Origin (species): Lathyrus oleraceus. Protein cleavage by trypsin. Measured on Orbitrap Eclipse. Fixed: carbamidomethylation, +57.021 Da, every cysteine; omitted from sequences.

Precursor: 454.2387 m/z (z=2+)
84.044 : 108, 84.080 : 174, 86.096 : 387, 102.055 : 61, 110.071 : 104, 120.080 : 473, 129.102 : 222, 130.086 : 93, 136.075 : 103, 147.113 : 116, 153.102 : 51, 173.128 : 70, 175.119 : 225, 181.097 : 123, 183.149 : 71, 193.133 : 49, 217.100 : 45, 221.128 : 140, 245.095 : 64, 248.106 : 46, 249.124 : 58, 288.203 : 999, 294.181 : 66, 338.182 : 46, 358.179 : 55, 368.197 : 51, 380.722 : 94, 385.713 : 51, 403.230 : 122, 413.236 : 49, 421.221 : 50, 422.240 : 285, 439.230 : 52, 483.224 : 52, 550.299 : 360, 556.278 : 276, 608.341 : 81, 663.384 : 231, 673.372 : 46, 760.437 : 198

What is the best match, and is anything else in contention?
M[+15.9949]PLFDLR (prob. 0.99)

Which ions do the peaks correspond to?
288.203 -> y2; 120.080 -> F immonium; 86.096 -> L/I immonium; 550.299 -> y4; 422.240 -> p-64^2+; 556.278 -> b5-64; 663.384 -> y5; 175.119 -> y1; 760.437 -> y6; 181.097 -> b2-64; 403.230 -> y3; 380.722 -> y6^2+; 294.181 -> b3-64; 245.095 -> b2; 358.179 -> b3; 217.100 -> a2

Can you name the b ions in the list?
b2 and b3.

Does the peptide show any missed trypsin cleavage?
Zero.

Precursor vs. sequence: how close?
Referenced to the computed m/z of 454.2389, the error is -0.5 ppm.